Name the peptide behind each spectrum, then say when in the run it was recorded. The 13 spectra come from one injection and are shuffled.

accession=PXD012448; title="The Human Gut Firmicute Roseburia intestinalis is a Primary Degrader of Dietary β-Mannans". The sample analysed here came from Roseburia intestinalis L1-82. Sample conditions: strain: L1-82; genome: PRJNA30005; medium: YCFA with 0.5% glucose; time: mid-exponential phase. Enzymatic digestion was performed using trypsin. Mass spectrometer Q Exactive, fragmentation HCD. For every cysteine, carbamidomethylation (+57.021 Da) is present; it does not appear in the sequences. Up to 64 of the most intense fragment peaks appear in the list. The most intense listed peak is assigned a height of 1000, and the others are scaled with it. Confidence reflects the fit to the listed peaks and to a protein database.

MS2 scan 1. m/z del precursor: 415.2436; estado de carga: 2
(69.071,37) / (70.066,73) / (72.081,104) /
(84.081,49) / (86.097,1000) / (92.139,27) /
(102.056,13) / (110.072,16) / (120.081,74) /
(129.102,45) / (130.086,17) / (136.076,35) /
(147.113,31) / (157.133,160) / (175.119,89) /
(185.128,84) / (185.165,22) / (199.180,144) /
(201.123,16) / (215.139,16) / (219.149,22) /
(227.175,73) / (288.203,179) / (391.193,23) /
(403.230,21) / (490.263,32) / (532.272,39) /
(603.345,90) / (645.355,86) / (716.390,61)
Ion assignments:
86.097	L/I immonium
288.203	y2+
157.133	a2+
175.119	y1+
645.355	y5+
185.128	b2+
716.390	y6+
532.272	y4+
403.230	y3+
102.056	E immonium
Sequences that fit:
1) IALEDLR	confident
tR = 26.2 min

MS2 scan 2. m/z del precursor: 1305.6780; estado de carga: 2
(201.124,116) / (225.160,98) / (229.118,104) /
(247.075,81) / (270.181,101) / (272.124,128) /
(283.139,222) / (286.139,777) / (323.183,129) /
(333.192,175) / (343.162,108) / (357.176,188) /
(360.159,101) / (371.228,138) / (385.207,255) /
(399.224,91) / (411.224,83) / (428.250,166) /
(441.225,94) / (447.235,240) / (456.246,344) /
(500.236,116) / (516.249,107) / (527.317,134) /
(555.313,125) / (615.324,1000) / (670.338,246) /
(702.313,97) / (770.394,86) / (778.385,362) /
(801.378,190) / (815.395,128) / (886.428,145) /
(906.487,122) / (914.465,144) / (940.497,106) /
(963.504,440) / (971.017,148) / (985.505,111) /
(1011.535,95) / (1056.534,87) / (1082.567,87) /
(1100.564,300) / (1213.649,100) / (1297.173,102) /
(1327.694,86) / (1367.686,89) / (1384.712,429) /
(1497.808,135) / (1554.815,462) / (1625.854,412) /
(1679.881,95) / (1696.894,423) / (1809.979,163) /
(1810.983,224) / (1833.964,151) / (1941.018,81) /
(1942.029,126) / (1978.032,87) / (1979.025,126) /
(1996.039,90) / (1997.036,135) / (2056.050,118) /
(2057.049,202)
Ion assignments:
615.324	y5+
286.139	b3+
1554.815	y14+
963.504	y8+
1384.712	y12+
1696.894	y16+
1625.854	y15+
778.385	y6+
456.246	b5+
1100.564	y9+
385.207	internal-DLGV
670.338	b7+
447.235	y3+
1810.983	y17+ 13C
283.139	internal-PAN
2057.049	y19+ 13C
801.378	b8+
357.176	internal-ADLG
333.192	y2+
428.250	a5+
1809.979	y17+
971.017	y18++
914.465	b9+
371.228	a4+
1997.036	b20+ 13C
1497.808	y13+
527.317	a6+
323.183	internal-HGK
272.124	internal-GVD
1942.029	y18+ 13C
1979.025	b20-NH3+
555.313	b6+
906.487	y7+
2056.050	y19+
201.124	internal-DL-CO
985.505	b10+
229.118	internal-DL
1297.173	precursor-NH3++
270.181	internal-LGV
360.159	internal-DML
1213.649	y10+
1679.881	y16-NH3+
399.224	b4+
1996.039	b20+
1367.686	y12-NH3+
1056.534	b11+
1082.567	b22++
1978.032	b20-H2O+
1327.694	y11+
1941.018	y18+
247.075	internal-DM
Sequences that fit:
1) VADLGVDMLAAGIGNIHGKYPANWK	confident
tR = 43.9 min

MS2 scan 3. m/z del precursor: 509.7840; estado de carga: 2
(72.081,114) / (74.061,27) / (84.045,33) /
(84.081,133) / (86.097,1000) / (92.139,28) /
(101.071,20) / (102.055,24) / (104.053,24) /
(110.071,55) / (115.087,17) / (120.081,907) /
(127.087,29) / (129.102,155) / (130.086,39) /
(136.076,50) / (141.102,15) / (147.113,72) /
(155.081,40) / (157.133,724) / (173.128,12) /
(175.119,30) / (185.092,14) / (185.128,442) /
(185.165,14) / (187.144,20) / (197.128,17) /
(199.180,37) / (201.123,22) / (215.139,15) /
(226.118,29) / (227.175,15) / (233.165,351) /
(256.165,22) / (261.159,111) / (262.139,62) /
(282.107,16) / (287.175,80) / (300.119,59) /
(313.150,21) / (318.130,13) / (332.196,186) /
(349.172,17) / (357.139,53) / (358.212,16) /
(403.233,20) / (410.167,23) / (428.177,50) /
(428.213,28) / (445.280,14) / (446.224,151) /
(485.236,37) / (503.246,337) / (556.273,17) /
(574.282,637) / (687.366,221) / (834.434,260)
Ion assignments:
86.097	L/I immonium
120.081	F immonium
157.133	a2+
574.282	y6+
185.128	b2+
233.165	internal-LF-CO
503.246	y5+
834.434	y8+
687.366	y7+
332.196	b3+
129.102	y1-H2O+
446.224	y4+
84.081	K-NH3 immonium
261.159	internal-LF
147.113	y1+
262.139	y2+
300.119	internal-PSD
357.139	internal-GPSD
155.081	internal-GP
130.086	y1-NH3+
485.236	y5-H2O+
226.118	internal-AGP
127.087	internal-GP-CO
428.213	y4-H2O+
313.150	internal-AGPS
556.273	y6-H2O+
349.172	y3+
282.107	internal-PSD-H2O
445.280	b4+
185.092	internal-PS
Sequences that fit:
1) ALFIAGPSDK	confident
tR = 27.2 min

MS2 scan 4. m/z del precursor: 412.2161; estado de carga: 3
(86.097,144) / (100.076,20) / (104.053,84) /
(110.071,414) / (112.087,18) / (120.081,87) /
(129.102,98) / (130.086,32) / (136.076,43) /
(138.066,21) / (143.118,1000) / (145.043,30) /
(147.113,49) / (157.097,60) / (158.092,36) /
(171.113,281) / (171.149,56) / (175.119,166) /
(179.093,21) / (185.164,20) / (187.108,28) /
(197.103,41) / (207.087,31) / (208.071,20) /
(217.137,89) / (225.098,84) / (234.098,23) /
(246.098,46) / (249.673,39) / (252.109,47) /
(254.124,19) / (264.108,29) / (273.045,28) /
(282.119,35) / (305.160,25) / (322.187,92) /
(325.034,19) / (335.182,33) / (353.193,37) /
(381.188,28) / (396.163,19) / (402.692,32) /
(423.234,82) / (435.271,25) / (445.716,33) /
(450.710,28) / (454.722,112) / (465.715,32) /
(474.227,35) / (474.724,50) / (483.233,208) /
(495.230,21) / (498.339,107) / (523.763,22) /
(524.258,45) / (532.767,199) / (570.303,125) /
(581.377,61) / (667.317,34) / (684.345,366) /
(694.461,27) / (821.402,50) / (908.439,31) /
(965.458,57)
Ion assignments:
143.118	a2+
110.071	H immonium
684.345	y5+
171.113	b2+
483.233	y8++
532.767	y9++
175.119	y1+
570.303	y4+
454.722	y7++
129.102	internal-VG-CO
322.187	y2+
120.081	F immonium
225.098	internal-SH
423.234	y3+
157.097	internal-VG
965.458	y8+
474.724	y8-NH3++
821.402	y6+
252.109	internal-HN
524.258	y9-NH3++
197.103	internal-SH-CO
158.092	y1-NH3+
474.227	y8-H2O++
282.119	internal-GSH
667.317	y5-NH3+
445.716	y7-H2O++
402.692	y6-NH3++
908.439	y7+
207.087	internal-SH-H2O
264.108	internal-GSH-H2O
381.188	internal-VGSH
305.160	y2-NH3+
523.763	y9-H2O++
396.163	internal-GSHN
112.087	R-NH3 immonium
Sequences that fit:
1) AVVGSHNFTFR	confident
tR = 19.7 min

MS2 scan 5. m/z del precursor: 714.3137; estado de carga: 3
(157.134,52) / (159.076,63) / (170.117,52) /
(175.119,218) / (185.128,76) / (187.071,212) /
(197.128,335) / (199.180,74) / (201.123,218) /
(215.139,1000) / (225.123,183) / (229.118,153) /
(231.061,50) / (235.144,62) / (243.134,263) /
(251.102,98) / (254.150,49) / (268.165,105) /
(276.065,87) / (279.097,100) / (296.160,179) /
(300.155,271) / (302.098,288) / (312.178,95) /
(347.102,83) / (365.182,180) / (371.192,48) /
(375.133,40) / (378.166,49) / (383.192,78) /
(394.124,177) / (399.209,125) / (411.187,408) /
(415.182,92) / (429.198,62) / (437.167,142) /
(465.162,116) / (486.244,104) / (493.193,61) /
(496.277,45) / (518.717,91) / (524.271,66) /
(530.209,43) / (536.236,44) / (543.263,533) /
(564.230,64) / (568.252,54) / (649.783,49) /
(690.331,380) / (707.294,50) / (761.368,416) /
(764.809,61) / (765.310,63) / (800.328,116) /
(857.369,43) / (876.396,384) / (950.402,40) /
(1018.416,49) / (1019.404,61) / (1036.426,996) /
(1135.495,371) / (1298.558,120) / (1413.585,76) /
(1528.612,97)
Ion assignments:
215.139	a2+
1036.426	y9+
543.263	y5+
761.368	y7+
411.187	b4-H2O+
876.396	y8+
690.331	y6+
1135.495	y10+
302.098	internal-ADD
300.155	internal-LAD
243.134	b2+
201.123	internal-DL-CO
175.119	y1+
187.071	internal-AD
225.123	b2-H2O+
296.160	b3-H2O+
394.124	internal-DDY
229.118	internal-DL
399.209	y3+
1298.558	y11+
800.328	y14++
465.162	internal-ADDY
486.244	y4+
279.097	internal-DY
251.102	internal-DY-CO
1528.612	y13+
312.178	y2+
415.182	internal-DLAD
518.717	y9++
276.065	internal-CD
347.102	internal-CDA
1413.585	y12+
185.128	internal-LA
524.271	b5-H2O+
159.076	internal-AD-CO
765.310	y13++ 13C
429.198	b4+
764.809	y13++
493.193	internal-DDYV
1019.404	y9-NH3+
568.252	y10++
157.134	internal-LA-CO
707.294	y12++
231.061	internal-DD
649.783	y11++
378.166	internal-DYV
1018.416	y9-H2O+
371.192	internal-ADLA
375.133	internal-VCD
Sequences that fit:
1) ELADLADDYVCDAFGSSHR	confident
tR = 44.1 min

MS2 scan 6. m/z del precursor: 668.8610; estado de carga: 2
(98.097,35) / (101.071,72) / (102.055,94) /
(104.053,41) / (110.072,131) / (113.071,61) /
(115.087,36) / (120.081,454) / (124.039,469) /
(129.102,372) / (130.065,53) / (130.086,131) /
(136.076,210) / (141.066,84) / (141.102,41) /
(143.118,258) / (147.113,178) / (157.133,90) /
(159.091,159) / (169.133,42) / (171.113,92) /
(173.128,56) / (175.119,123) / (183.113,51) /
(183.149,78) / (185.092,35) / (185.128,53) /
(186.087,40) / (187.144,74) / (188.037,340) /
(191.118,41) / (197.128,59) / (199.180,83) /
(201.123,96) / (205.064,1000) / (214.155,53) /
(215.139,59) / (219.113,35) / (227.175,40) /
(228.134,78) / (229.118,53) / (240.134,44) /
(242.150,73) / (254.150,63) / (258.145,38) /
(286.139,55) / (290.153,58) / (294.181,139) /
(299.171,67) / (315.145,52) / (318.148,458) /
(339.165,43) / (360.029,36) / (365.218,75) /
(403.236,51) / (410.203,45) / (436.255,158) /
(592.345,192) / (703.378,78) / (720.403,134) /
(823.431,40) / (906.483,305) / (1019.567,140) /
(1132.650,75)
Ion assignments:
205.064	b2+
318.148	b3+
120.081	F immonium
129.102	y1-H2O+
906.483	y8+
143.118	internal-VA-CO
592.345	y6+
147.113	y1+
159.091	W immonium
436.255	y4+
1019.567	y9+
294.181	y2+
720.403	y7+
130.086	y1-NH3+
171.113	internal-VA
141.066	b2-CH4SO+
199.180	internal-LL-CO
703.378	y7-NH3+
228.134	internal-GVA
365.218	y3+
1132.650	y10+
242.150	internal-VAA
101.071	Q immonium
299.171	internal-GVAA
254.150	b3-CH4SO+
290.153	a3+
315.145	internal-WQ
104.053	M immonium
191.118	internal-AF-CO
186.087	internal-QG
227.175	internal-LL
219.113	internal-AF
Sequences that fit:
1) GM(ox)LLWQGVAAFK	confident
tR = 44.4 min

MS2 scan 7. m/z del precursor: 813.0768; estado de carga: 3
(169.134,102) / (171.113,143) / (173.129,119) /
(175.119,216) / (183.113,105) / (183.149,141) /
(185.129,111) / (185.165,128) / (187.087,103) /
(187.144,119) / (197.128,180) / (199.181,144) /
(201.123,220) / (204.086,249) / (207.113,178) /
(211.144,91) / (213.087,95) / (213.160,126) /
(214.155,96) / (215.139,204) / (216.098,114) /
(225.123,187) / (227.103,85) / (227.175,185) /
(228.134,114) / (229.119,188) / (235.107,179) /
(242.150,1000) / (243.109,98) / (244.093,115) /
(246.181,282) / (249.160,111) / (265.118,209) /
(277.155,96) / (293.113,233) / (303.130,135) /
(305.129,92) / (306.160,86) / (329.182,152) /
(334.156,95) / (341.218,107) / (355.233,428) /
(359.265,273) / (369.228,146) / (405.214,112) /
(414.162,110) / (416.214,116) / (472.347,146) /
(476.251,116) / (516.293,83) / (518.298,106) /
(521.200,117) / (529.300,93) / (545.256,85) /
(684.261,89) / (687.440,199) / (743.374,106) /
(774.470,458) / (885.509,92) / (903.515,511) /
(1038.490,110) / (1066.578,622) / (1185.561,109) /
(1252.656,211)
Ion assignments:
242.150	b2+
1066.578	y9+
903.515	y8+
774.470	y7+
355.233	b3+
246.181	y2+
359.265	y3+
293.113	internal-YE
1252.656	y10+
265.118	internal-YE-CO
687.440	y6+
225.123	b2-NH3+
227.175	internal-LL
235.107	internal-YA
207.113	internal-YA-CO
329.182	internal-SQL
472.347	y4+
199.181	internal-LL-CO
303.130	internal-SSQ
185.165	internal-LV-CO
213.160	internal-LV
476.251	internal-QLYA
416.214	internal-SSQL
216.098	internal-SQ
405.214	internal-QLY
249.160	internal-LY-CO
1038.490	b9+
1185.561	b10+
518.298	b4+
743.374	b7-NH3+
243.109	internal-AGN
214.155	a2+
277.155	internal-LY
334.156	internal-FW
885.509	y8-H2O+
306.160	internal-FW-CO
Sequences that fit:
1) IQLYAGNYDFWYESSQLLVK	confident
tR = 62.0 min

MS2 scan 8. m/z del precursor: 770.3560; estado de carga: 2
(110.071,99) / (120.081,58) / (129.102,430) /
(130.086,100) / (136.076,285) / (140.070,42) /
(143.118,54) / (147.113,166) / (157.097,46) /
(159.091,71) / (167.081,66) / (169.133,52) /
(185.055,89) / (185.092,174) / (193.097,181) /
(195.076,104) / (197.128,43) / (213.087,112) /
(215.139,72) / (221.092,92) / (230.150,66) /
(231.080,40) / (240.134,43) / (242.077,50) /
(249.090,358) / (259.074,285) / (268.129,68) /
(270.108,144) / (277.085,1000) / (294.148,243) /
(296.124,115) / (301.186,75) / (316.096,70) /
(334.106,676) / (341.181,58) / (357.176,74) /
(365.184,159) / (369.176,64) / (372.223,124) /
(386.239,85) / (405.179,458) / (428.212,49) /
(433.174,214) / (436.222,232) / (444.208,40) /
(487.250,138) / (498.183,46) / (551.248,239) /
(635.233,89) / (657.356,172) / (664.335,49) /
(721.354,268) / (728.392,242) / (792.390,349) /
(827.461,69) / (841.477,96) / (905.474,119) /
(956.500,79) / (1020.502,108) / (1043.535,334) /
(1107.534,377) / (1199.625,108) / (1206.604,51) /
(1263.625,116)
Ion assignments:
277.085	b2+
334.106	b3+
405.179	a4+
129.102	y1-H2O+
1107.534	y11+
249.090	a2+
792.390	y8+
1043.535	y11-CH4SO+
259.074	b2-H2O+
721.354	y7+
294.148	y2+
728.392	y8-CH4SO+
551.248	y5+
436.222	y4+
433.174	b4+
657.356	y7-CH4SO+
147.113	y1+
365.184	y3+
270.108	b3-CH4SO+
487.250	y5-CH4SO+
372.223	y4-CH4SO+
905.474	y9+
1263.625	y13+
213.087	b2-CH4SO+
1020.502	y10+
1199.625	y13-CH4SO+
130.086	y1-NH3+
841.477	y9-CH4SO+
635.233	b6+
956.500	y10-CH4SO+
301.186	y3-CH4SO+
357.176	internal-DIAG
316.096	b3-H2O+
230.150	y2-CH4SO+
369.176	b4-CH4SO+
1206.604	y12+
664.335	y6+
157.097	internal-GV
Sequences that fit:
1) M(ox)EGVSDIAGIDAAM(ox)K	confident
tR = 28.1 min

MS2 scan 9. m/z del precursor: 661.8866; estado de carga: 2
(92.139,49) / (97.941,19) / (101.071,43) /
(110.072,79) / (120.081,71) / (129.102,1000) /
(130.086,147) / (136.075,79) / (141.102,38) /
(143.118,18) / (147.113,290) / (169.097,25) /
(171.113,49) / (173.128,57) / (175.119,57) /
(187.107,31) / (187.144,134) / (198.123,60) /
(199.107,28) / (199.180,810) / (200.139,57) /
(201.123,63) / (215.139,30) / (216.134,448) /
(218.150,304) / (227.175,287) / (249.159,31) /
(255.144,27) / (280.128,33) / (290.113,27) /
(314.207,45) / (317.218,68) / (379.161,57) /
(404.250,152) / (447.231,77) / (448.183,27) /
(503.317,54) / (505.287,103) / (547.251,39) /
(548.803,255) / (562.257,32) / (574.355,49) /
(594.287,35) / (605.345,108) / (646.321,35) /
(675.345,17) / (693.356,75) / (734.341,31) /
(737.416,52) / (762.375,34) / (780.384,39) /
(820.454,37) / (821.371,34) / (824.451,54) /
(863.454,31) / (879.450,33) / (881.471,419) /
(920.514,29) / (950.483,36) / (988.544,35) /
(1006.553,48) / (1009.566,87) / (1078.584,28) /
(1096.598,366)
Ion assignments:
129.102	y1-H2O+
199.180	a2+
216.134	internal-SK
881.471	y9+
1096.598	y11+
218.150	y2+
147.113	y1+
227.175	b2+
548.803	y11++
404.250	y4+
130.086	y1-NH3+
605.345	y12++
505.287	y10++
1009.566	y10+
136.075	Y immonium
317.218	y3+
201.123	y2-NH3+
198.123	internal-SK-H2O
200.139	y2-H2O+
379.161	internal-GSYA
824.451	y8+
503.317	y5+
737.416	y7+
574.355	y6+
171.113	internal-AV
1006.553	b10+
314.207	b3+
820.454	b8+
988.544	b10-H2O+
187.107	internal-VS
863.454	y9-H2O+
1078.584	y11-H2O+
169.097	internal-VS-H2O
143.118	internal-AV-CO
Sequences that fit:
1) IISKGSYAVSVAK	confident
tR = 16.2 min

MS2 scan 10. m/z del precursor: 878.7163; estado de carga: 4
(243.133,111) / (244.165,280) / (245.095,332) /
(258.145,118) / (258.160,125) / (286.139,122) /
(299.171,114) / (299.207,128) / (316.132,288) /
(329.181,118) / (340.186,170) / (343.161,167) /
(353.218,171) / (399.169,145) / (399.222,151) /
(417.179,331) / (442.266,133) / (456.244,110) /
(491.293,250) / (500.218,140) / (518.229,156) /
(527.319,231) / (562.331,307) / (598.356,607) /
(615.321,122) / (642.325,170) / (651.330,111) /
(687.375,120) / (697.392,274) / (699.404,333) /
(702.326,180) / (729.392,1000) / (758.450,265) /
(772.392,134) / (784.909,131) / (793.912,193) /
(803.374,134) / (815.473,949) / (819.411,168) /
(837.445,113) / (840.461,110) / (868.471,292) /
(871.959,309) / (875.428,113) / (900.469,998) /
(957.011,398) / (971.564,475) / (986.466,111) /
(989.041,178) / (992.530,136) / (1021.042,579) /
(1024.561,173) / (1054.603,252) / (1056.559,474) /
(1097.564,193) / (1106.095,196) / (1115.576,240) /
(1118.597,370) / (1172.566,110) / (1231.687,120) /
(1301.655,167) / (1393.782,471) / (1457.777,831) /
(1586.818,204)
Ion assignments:
729.392	y14++
900.469	y18++
815.473	y8+
1457.777	y14+
598.356	b6+
1021.042	y21++
971.564	y10+
1056.559	y22++
1393.782	y14-CH4SO+
957.011	y19++
1118.597	y11+
699.404	b7+
245.095	internal-PM(ox)
417.179	internal-TPM(ox)A
871.959	y17++
562.331	y5+
868.471	y18-CH4SO++
316.132	internal-PM(ox)A
697.392	y14-CH4SO++
758.450	y7+
1054.603	y11-CH4SO+
491.293	y4+
1115.576	b11+
1586.818	y15+
1106.095	y23++
1097.564	b11-H2O+
793.912	y15++
702.326	internal-PM(ox)ATWV
989.041	y21-CH4SO++
1024.561	y22-CH4SO++
353.218	internal-VGPV
340.186	internal-PEI
642.325	b12-H2O++
1301.655	b12+
343.161	internal-GGVE
399.222	internal-ELGV
992.530	y20++
442.266	b4+
784.909	y15-H2O++
286.139	internal-GVE
1231.687	y12+
329.181	b3+
258.145	internal-KE
299.171	internal-VAGA
651.330	b12++
243.133	internal-EL
456.244	internal-PVAST
Sequences that fit:
1) AKELGVTPM(ox)ATWVAGALGGVEPEIM(ox)GVGPVASTRK	confident
tR = 44.8 min

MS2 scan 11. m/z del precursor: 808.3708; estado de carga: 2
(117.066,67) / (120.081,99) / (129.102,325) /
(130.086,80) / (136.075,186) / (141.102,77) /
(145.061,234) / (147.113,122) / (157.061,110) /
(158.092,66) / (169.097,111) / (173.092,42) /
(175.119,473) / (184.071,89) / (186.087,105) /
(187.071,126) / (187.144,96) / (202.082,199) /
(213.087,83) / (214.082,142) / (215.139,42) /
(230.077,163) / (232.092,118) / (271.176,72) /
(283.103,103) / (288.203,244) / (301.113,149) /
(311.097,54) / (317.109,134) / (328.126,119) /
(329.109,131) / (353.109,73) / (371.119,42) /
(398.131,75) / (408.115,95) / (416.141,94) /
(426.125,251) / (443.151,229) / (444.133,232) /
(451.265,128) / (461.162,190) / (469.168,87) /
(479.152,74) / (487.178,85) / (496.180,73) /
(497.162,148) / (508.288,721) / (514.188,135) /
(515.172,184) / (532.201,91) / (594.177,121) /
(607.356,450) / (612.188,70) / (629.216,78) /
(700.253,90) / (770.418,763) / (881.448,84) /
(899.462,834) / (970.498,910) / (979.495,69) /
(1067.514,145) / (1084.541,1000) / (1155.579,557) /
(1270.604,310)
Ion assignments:
1084.541	y9+
970.498	y8+
899.462	y7+
770.418	y6+
508.288	y4+
1155.579	y10+
175.119	y1+
607.356	y5+
1270.604	y11+
288.203	y2+
145.061	b2+
444.133	b5-NH3+
443.151	b5-H2O+
202.082	internal-SN
461.162	b5+
136.075	Y immonium
515.172	b6-NH3+
230.077	internal-ND
301.113	internal-NDA
1067.514	y9-NH3+
214.082	b3-H2O+
514.188	b6-H2O+
317.109	internal-SND
329.109	b4-NH3+
451.265	y3+
187.071	internal-DA
328.126	b4-H2O+
232.092	b3+
186.087	internal-AN
532.201	b6+
700.253	b8-NH3+
184.071	internal-SN-H2O
881.448	y7-H2O+
629.216	b7-NH3+
271.176	y2-NH3+
117.066	a2+
158.092	y1-NH3+
Sequences that fit:
1) SGSNDANAEYVGYLR	confident
tR = 26.4 min

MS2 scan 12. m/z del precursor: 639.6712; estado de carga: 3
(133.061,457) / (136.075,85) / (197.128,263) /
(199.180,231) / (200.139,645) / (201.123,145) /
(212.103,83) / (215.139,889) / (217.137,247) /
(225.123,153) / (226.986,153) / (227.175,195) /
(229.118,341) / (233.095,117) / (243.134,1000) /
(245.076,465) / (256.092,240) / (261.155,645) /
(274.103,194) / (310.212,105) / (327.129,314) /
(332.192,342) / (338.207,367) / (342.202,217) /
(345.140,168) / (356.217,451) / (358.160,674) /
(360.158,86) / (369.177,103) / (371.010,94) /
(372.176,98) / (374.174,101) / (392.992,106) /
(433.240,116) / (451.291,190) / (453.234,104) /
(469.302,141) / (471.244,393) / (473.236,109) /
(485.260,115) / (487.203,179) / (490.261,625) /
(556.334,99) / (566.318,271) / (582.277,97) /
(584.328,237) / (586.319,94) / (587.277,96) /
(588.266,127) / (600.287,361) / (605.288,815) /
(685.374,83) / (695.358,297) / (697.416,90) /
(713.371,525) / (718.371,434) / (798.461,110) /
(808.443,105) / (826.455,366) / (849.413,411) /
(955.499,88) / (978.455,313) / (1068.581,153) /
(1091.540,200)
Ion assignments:
243.134	b2+
215.139	a2+
605.288	y6+
358.160	internal-LDE
200.139	internal-AK
261.155	y2+
490.261	y5+
713.371	b6+
245.076	internal-DE
133.061	y1+
356.217	b3+
718.371	y7+
849.413	y8+
471.244	internal-LLDE
338.207	b3-H2O+
826.455	b7+
332.192	y3+
229.118	internal-LD
978.455	y9+
695.358	b6-H2O+
566.318	b5-H2O+
256.092	internal-DGT-H2O
584.328	b5+
199.180	internal-LL-CO
342.202	internal-LLD
1091.540	y10+
227.175	internal-LL
274.103	internal-DGT
451.291	b4-H2O+
345.140	internal-DGTA
1068.581	b9+
225.123	b2-H2O+
201.123	internal-LD-CO
469.302	b4+
588.266	y6-NH3+
433.240	y4+
485.260	internal-EILE
798.461	a7+
473.236	y5-NH3+
808.443	b7-H2O+
374.174	internal-LEM
556.334	a5+
587.277	y6-H2O+
360.158	internal-MLD
685.374	a6+
Sequences that fit:
1) ELLLDEILEMLDGTAKN	confident
tR = 82.6 min

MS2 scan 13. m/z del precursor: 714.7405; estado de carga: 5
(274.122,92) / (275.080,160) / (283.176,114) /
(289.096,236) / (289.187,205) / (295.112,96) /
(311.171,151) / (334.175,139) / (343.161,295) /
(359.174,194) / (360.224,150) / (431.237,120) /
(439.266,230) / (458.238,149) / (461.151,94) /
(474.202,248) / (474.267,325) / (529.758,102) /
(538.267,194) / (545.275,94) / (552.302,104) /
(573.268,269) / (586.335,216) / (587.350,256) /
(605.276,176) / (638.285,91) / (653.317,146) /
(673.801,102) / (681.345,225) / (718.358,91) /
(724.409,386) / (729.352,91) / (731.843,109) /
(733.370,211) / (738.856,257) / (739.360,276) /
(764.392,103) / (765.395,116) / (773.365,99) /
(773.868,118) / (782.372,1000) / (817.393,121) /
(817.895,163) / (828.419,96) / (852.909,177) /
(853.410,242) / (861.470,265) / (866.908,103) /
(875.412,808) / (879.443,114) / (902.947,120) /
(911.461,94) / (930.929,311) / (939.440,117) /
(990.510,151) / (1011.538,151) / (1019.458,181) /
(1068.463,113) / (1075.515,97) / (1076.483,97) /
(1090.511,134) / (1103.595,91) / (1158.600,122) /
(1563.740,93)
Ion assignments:
782.372	y14++
875.412	y15++
724.409	y7+
474.267	y5+
930.929	y16-NH3++
343.161	internal-VQD
739.360	y13++ 13C
573.268	b5+
861.470	y8+
738.856	y13++
587.350	y6+
474.202	b4+
289.096	internal-CQ
681.345	y12++
289.187	y3+
359.174	b3+
1019.458	y17++
605.276	internal-PGGVFM(ox)
275.080	internal-NC
311.171	internal-PGGV
1011.538	b10+
990.510	y9+
360.224	y4+
458.238	internal-PGGVF
653.317	b12++
1158.600	b11+
431.237	y8++
773.868	y14-H2O++ 13C
939.440	y16++
283.176	internal-KPG
552.302	y10++
773.365	y14-H2O++
1076.483	y18++
295.112	internal-FM(ox)
545.275	a5+
461.151	internal-SDEE
1563.740	y14+
1103.595	y10+
Sequences that fit:
1) MVQDVKPGGVFM(ox)INCQWSDEELEHHLNAAAK	confident
tR = 36.0 min